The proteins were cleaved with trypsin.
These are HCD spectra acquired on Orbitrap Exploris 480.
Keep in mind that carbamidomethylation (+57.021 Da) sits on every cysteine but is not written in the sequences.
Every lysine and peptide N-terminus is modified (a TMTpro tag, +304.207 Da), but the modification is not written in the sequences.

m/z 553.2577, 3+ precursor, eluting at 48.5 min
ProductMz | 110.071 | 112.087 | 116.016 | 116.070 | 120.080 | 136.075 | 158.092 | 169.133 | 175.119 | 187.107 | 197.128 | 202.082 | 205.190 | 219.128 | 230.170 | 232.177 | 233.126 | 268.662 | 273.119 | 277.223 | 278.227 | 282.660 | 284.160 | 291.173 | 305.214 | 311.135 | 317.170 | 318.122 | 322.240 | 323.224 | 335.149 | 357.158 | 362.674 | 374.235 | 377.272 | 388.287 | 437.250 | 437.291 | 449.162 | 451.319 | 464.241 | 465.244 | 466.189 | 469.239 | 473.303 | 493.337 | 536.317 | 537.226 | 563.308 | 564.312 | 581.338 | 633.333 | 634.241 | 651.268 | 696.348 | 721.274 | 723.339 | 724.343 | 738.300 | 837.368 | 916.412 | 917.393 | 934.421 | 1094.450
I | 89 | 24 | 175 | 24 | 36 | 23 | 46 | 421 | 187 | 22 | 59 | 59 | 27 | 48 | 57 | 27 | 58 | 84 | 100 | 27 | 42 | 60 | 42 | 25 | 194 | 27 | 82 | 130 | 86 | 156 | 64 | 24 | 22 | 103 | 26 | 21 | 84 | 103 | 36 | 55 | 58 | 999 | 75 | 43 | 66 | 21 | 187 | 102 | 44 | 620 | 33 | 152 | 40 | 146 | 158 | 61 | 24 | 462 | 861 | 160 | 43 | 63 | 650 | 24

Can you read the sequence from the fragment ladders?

The 3+ precursor at m/z 553.2577 corresponds to a neutral mass of 1656.751 Da.

y series | from C-terminus | start H2O + H+ (19.018):
y1 175.119: +156.101 = R
y2 335.149: +160.030 = C(+57.02)
y3 466.189: +131.040 = M
y4 537.226: +71.037 = A
y5 651.268: +114.042 = N
y6 738.300: +87.032 = S
y7 837.368: +99.068 = V
y8 934.421: +97.053 = P
y9 1094.450: +160.029 = C(+57.02)
MH+ minus the last y ion: 563.31 = a gap, perhaps C(+57.02) + V, or M + Q, after taking off the terminal +304.21

b-ion series, N-terminus onward, starting at 1.007 (a proton):
b1 465.244: +464.237 = C(+57.02) with the terminal +304.21
b2 564.312: +99.068 = V
b3 724.343: +160.031 = C(+57.02)

The peptide CVCPVSNAMCR is the match, with a theoretical mass of 1656.753 Da.

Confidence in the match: very high, 99%
Peaks accounted for: y1 175.12 | y2 335.15 | y3 466.19 | y4 537.23 | y5 651.27 | y6 738.30 | y7 837.37 | y8 934.42 | y9 1094.45 | b1 465.24 | b2 564.31 | b3 724.34 | y1-NH3 158.09 | y2-NH3 318.12 | y3-NH3 449.16 | y5-NH3 634.24 | y6-NH3 721.27 | y8-H2O 916.41 | y8-NH3 917.39 | a1 437.25 | a2 536.32 | a3 696.35 | PV-CO internal 169.13 | VS internal 187.11 | PV internal 197.13 | SN internal 202.08 | SNA internal 273.12 | PVS internal 284.16 | VCP internal 357.16 | PVSNA internal 469.24 | immonium R-NH3 112.09 | intact tag 305.21